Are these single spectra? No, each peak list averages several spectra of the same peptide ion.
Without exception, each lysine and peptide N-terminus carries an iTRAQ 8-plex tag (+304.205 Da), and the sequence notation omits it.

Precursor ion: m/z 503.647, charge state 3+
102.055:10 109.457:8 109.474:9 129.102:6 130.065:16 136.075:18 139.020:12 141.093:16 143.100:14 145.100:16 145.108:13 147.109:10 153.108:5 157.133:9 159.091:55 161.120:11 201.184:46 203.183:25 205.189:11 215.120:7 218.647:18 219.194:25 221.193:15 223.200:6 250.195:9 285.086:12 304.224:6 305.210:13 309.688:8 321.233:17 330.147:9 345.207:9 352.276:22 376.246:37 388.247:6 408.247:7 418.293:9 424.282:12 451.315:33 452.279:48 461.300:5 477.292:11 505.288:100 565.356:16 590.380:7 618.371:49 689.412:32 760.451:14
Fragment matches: y1 451.32; y2 565.36; b1 376.25; b2 505.29; b3 618.37; b4 689.41; b5 760.45; a2 477.29; a3 590.38; imm E 102.06; whole tag 305.21
Match: AEIAAALNK
Reliability: 99%
Next best: none in contention
PTMs: only the fixed ones; Formula: C53[13C]14H117N17[15N]2O19; Matched intensity: 37%; Backbone bonds with an ion: 7 of 8; Stretches of unproven order: A6-L7

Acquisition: Taxonomy: Arabidopsis thaliana. Frag. method: HCD.